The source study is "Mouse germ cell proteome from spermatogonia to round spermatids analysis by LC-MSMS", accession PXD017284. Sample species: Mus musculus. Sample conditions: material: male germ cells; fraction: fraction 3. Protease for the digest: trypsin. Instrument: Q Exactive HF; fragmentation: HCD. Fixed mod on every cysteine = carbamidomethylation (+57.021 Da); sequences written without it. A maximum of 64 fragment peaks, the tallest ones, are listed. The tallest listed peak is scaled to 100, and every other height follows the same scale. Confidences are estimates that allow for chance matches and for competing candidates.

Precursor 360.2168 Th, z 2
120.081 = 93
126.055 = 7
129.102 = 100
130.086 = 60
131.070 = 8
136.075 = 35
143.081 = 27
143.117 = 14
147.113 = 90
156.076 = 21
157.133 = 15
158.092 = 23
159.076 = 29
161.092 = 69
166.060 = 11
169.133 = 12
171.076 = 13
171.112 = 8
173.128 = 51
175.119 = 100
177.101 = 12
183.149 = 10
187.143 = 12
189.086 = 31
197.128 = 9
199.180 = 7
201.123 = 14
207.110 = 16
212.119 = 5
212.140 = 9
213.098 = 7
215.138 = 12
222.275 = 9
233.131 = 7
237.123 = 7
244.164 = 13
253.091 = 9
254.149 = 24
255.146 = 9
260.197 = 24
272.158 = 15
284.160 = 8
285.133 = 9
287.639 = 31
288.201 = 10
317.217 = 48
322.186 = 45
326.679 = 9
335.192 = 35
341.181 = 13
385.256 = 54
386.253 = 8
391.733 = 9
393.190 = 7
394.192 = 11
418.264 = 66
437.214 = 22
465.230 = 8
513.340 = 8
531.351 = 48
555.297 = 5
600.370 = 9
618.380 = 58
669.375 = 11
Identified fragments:
147.113: y1 +K
260.197: y2 +L
317.217: y3 +G
418.264: y4 +T
531.351: y5 +L
618.380: y6 +S
189.086: b2 +TS
129.102: y1-H2O
130.086: y1-NH3
201.123: y4-NH3^2
513.340: y5-H2O
600.370: y6-H2O
171.076: b2-H2O
284.160: b3-H2O
161.092: a2
254.149: int(LTG-H2O)
272.158: int(LTG)
Candidate: TSLTGLK
Match probability: 99%
Theoretical neutral mass: 718.4225 Da; Error: -4.8 ppm; Protein match: Centrosomal protein of 68 kDa (Cep68, Q8C0D9); Species: Mus musculus; Precursor neutral mass: 718.419 Da; Order not fixed by the main ion series: none